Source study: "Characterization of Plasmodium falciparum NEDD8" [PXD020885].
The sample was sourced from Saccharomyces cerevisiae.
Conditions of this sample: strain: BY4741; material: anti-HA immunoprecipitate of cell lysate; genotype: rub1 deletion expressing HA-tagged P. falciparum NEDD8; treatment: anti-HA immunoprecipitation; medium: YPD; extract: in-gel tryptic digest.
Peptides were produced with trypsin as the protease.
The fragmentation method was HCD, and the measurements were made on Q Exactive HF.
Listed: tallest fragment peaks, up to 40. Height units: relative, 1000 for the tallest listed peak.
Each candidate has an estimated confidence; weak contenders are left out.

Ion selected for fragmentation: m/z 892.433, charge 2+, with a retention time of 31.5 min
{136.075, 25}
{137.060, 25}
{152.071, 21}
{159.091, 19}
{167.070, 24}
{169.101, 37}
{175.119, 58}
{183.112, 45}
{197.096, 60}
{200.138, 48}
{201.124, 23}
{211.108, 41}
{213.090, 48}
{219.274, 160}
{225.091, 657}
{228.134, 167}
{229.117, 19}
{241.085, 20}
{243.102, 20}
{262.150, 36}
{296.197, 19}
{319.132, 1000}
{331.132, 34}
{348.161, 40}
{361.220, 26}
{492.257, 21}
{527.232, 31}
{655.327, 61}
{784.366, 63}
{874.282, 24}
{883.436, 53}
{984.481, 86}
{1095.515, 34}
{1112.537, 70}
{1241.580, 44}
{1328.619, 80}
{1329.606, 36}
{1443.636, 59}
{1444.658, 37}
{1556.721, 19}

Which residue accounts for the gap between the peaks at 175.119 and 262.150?
The spacing comes out at 87.031. That corresponds to serine (S), residue mass 87.032.

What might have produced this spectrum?
- LNLDSEQTVEYMVSR (99%)

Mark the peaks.
y1 = 175.119 | y2 = 262.150 | y3 = 361.220 | y4 = 492.257 | y5 = 655.327 | y6 = 784.366 | y7 = 883.436 | y8 = 984.481 | y9 = 1112.537 | y10 = 1241.580 | y11 = 1328.619 | y12 = 1443.636 | y13 = 1556.721 | b2 = 228.134 | y9-NH3 = 1095.515 | b2-NH3 = 211.108 | a2 = 200.138 | immonium Y = 136.075

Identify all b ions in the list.
b2.

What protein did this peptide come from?
26S proteasome regulatory subunit RPN3 (RPN3, P40016), residues 411 to 425.

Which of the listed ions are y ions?
y1, y2, y3, y4, y5, y6, y7, y8, y9, y10, y11, y12 and y13.

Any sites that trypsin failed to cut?
No missed cleavages.